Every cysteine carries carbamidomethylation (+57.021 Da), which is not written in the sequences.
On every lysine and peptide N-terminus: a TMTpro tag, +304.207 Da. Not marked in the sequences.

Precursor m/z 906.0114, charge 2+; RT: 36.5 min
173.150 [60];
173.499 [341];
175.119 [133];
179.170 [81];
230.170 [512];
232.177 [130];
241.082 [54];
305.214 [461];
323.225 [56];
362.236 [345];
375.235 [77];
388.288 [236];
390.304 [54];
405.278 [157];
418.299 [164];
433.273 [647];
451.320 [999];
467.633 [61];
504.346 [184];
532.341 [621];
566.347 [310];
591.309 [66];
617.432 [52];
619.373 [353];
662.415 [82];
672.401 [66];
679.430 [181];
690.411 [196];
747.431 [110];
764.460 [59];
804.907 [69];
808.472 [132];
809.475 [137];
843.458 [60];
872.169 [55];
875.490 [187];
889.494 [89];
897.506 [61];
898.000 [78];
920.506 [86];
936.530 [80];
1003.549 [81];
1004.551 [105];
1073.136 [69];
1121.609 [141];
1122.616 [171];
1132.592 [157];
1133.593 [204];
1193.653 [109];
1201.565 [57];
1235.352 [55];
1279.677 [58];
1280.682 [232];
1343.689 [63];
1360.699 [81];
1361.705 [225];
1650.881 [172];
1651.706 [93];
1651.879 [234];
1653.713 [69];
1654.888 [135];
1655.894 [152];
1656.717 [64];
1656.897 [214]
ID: GAVSAGQQELDK (near certain, 99%)
Modified residues: only the fixed ones
Elemental formula: C65[13C]14H133N17[15N]4O26
Theoretical neutral mass: 1810.0082 Da
Mass error: +0.0 ppm
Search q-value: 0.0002
Measured neutral mass: 1810.008 Da
Order taken from the database: none
Fragment assignments:
tag ion 305.214
b1+ 362.236
a2+ 405.278
b2+ 433.273
y1+ 451.320
a3+ 504.346
b3+ 532.341
y2+ 566.347
b4+ 619.373
a5+ 662.415
b5-H2O+ 672.401
y3+ 679.430
b5+ 690.411
b6+ 747.431
y4+ 808.472
y4+ iso1 809.475
b7+ 875.490
prec-NH3++ 897.506
prec-NH3++ iso1 898.000
y5+ 936.530
b8+ 1003.549
y7+ 1121.609
y7+ iso1 1122.616
b9+ 1132.592
b9+ iso1 1133.593
y9+ 1279.677
b11+ 1360.699

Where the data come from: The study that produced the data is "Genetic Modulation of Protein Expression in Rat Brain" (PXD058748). Organism(s): Rattus norvegicus. Recorded for this sample: material: whole brain. Peptides were generated by digestion with trypsin. Peptides were fragmented with HCD and the spectra were recorded on Orbitrap Fusion.